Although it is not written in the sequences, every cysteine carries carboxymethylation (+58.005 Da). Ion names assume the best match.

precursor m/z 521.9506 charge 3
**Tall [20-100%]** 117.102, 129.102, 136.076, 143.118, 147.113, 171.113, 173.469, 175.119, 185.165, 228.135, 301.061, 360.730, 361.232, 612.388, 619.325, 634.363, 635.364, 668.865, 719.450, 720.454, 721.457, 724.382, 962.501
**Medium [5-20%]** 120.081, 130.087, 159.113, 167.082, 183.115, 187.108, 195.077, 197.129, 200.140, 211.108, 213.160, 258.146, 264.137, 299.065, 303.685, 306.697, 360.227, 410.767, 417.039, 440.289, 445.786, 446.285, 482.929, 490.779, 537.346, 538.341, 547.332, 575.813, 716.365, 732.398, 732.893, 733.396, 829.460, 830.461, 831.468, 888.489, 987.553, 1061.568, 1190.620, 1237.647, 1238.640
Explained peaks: 129.102 is y1-H2O, 130.087 is y1-NH3, 136.076 is imm. Y, 147.113 is y1, 200.140 is a2, 211.108 is b2-NH3, 228.135 is b2, 258.146 is y2-H2O, 575.813 is y9++, 619.325 is y10++, 668.865 is y11++, 724.382 is y12-NH3++, 732.893 is y12++, 733.396 is y12++ 13C, 888.489 is y7, 987.553 is y8, 1237.647 is y10, 1238.640 is y10 13C
Sequence: VQVSYVIRDEVEK, 0.99
Monoisotopic mass: 1562.8304 Da
Mass error: -0.3 ppm
Species: Homo sapiens
Measured neutral mass: 1562.830 Da
Stretches of unproven order: I7-E12

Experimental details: Taxonomy: Homo sapiens. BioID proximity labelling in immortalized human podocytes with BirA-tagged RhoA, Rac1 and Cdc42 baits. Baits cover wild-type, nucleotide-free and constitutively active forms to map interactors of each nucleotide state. Recorded for this sample: material: immortalized podocytes, streptavidin pulldown; treatment: BioID bait Rac1; genotype: wild type. Proteins were cut into peptides with trypsin. Acquisition instrument: Orbitrap Fusion.